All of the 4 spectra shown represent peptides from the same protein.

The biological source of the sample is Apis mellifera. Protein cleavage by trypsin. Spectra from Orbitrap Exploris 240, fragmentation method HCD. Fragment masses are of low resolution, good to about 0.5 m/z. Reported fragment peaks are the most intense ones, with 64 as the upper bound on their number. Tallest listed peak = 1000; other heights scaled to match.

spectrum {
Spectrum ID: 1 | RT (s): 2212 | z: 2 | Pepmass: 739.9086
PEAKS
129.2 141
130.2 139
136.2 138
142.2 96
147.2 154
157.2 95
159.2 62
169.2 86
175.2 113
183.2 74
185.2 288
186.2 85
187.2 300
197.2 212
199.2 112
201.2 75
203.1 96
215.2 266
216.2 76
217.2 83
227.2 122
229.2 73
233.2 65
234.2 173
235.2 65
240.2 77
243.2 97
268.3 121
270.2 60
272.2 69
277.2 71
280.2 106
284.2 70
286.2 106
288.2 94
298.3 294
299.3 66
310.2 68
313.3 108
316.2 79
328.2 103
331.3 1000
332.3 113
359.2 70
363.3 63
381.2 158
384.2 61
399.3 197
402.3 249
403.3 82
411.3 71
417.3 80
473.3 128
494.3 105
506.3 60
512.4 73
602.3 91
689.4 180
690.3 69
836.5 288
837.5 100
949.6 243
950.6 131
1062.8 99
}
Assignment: LTTTLLFSEAAPSK
Est. probability: 99%
Assignments:
y1	147.2
y2	234.2
y3	331.3
y4	402.3
y5	473.3
y6	602.3
y7	689.4
y8	836.5
y9	949.6
y10	1062.8
b2	215.2
b3	316.2
b4	417.3
y1-H2O	129.2
y2-NH3	217.2
y3-H2O	313.3
y4-H2O	384.2
b2-H2O	197.2
b3-H2O	298.3
b4-H2O	399.3
b5-H2O	512.4
a2	187.2
a3	288.2
y4 13C	403.3
y7 13C	690.3
y8 13C	837.5
y9 13C	950.6

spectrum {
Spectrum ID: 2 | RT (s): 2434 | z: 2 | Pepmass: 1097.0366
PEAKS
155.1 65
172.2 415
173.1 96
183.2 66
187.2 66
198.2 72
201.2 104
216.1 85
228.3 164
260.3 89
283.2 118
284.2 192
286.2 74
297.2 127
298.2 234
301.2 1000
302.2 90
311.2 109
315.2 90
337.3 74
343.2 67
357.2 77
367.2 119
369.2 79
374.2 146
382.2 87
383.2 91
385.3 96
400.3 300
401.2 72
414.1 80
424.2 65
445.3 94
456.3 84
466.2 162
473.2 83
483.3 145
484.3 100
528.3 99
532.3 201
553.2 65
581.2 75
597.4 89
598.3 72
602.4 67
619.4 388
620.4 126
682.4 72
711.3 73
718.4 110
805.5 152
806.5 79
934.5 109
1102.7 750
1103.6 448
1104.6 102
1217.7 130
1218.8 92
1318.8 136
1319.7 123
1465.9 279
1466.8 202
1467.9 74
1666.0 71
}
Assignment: NGEVQSIFTDPAESVSSANLK
Est. probability: 99%
Assignments:
y2	260.3
y3	374.2
y4	445.3
y5	532.3
y6	619.4
y7	718.4
y8	805.5
y9	934.5
y11	1102.7
y12	1217.7
y13	1318.8
y14	1465.9
y16	1666.0
b2	172.2
b3	301.2
b4	400.3
b5	528.3
y3-NH3	357.2
y6-NH3	602.4
b2-NH3	155.1
b3-H2O	283.2
b3-NH3	284.2
b4-H2O	382.2
b4-NH3	383.2
b6-H2O	597.4
b7-NH3	711.3
b4 13C	401.2
y6 13C	620.4
y8 13C	806.5
y11 13C	1103.6
y12 13C	1218.8
y13 13C	1319.7
y14 13C	1466.8

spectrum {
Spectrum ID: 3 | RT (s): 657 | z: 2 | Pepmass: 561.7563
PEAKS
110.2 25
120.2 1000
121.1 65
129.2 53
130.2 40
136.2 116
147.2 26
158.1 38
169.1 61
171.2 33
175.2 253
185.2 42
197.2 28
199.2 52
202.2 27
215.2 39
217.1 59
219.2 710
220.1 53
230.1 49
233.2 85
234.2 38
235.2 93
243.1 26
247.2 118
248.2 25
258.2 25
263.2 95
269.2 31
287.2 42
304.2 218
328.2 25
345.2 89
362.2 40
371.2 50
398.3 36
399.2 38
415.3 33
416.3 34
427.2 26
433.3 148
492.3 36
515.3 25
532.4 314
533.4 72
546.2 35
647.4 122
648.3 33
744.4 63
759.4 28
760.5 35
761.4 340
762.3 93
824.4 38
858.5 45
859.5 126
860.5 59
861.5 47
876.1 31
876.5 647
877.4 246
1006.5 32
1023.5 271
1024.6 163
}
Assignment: VFDNDVEER
Est. probability: 99%
Assignments:
y1	175.2
y2	304.2
y3	433.3
y4	532.4
y5	647.4
y6	761.4
y7	876.5
y8	1023.5
b2	247.2
b3	362.2
y1-NH3	158.1
y2-NH3	287.2
y3-H2O	415.3
y3-NH3	416.3
y4-NH3	515.3
y6-NH3	744.4
y7-H2O	858.5
y7-NH3	859.5
y8-NH3	1006.5
a2	219.2
Imm-F	120.2
y4 13C	533.4
y5 13C	648.3
y6 13C	762.3
y7-NH3 13C	860.5
y7 13C	877.4
y8 13C	1024.6

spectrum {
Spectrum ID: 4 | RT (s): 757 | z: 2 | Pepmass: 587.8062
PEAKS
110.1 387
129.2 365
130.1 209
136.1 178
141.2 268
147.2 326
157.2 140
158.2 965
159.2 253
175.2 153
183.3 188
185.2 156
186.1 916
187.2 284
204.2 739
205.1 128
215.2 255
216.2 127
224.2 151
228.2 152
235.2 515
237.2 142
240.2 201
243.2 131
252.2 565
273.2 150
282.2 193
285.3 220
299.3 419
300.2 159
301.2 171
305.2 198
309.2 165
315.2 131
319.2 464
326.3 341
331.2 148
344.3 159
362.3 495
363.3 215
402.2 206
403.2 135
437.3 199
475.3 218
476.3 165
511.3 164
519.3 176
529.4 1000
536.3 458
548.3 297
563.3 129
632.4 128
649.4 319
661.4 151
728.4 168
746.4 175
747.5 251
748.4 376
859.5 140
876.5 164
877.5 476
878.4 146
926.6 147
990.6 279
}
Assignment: NALESNALGTGK
Est. probability: 99%
Assignments:
y1	147.2
y2	204.2
y3	305.2
y4	362.3
y5	475.3
y8	747.5
y9	876.5
b2	186.1
b3	299.3
y1-H2O	129.2
y4-H2O	344.3
y9-NH3	859.5
b3-NH3	282.2
a2	158.2

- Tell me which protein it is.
  Microsomal triglyceride transfer protein large subunit (551250, A0A7M7R9P8).

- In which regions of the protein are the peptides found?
  LTTTLLFSEAAPSK (49-62), NGEVQSIFTDPAESVSSANLK (135-155), VFDNDVEER (166-174), NALESNALGTGK (324-335).

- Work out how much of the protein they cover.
  56 of its 894 residues (6%).